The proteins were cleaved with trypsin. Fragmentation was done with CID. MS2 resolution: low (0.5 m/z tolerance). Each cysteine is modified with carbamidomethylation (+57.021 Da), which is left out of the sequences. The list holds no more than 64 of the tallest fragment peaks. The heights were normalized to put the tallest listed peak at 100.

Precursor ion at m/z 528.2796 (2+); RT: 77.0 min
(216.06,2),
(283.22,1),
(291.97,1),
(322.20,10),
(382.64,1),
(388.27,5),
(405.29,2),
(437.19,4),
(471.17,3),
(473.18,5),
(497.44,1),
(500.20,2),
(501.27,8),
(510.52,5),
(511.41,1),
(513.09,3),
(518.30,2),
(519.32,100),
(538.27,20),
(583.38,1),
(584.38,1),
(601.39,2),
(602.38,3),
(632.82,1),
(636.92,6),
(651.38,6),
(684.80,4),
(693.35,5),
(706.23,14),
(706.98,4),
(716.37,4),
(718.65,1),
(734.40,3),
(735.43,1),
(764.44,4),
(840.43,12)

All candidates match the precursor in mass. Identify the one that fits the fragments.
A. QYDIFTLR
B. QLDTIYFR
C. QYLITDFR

QYLITDFR, labeled C. The b and y ions that match come to 3 for A, 2 for B and 10 for C.

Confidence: 99%
Labelled peaks: {"precursor-H2O++": 519.32, "y4": 538.27, "y2": 322.20, "b4-NH3": 501.27, "y5": 651.38, "b3-NH3": 388.27, "b6-H2O": 716.37, "y6": 764.44, "y3": 437.19, "b6": 734.40, "b5-NH3": 602.38, "b4": 518.30, "b3": 405.29, "b5-H2O": 601.39, "b6 iso1": 735.43}